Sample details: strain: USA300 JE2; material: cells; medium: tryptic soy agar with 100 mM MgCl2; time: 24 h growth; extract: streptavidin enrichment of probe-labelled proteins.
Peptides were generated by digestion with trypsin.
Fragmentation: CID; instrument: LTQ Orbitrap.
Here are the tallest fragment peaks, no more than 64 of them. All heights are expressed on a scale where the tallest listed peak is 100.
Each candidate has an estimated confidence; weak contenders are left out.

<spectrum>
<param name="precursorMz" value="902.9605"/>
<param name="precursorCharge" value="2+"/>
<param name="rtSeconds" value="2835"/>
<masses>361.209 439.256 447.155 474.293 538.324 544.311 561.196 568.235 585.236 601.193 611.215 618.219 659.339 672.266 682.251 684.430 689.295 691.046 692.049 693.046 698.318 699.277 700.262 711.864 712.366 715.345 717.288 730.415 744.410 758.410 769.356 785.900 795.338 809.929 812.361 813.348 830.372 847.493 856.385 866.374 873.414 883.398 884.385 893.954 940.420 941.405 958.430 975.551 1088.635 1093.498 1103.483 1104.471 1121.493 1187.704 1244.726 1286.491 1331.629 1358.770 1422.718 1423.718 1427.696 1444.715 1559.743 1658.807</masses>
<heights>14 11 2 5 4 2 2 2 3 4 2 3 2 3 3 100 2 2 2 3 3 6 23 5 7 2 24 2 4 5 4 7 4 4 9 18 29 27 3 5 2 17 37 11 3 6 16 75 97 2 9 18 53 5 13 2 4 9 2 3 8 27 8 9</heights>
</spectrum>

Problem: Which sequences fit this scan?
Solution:
- DAMENGVLAGYPLIDVK | 0.99

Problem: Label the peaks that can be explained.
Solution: {"y3": 361.21, "internal PLID": 439.26, "b4": 447.16, "y4": 474.29, "internal PLIDV": 538.32, "b5": 561.20, "b6-NH3": 601.19, "b6": 618.22, "y6": 684.43, "a7": 689.30, "b7-H2O": 699.28, "b7-NH3": 700.26, "b7": 717.29, "y14++": 744.41, "y15++": 809.93, "b8-H2O": 812.36, "b8-NH3": 813.35, "b8": 830.37, "y7": 847.49, "b9-H2O": 883.40, "b9-NH3": 884.39, "precursor-H2O++": 893.95, "b10-H2O": 940.42, "b10-NH3": 941.41, "b10": 958.43, "y9": 975.55, "y10": 1088.64, "a11": 1093.50, "b11-H2O": 1103.48, "b11-NH3": 1104.47, "b11": 1121.49, "y11": 1187.70, "y12": 1244.73, "b13": 1331.63, "y13": 1358.77, "b14-NH3": 1427.70, "b14": 1444.72, "b15": 1559.74, "b16": 1658.81}

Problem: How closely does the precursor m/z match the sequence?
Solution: The error is -0.7 ppm relative to the theoretical m/z of 902.9611.

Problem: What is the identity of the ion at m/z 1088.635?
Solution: That peak, m/z 1088.635, is y10: the last 10 residues (LAGYPLIDVK), charge 1+.

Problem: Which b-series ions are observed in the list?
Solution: b4, b5, b6, b7, b8, b10, b11, b13, b14, b15 and b16.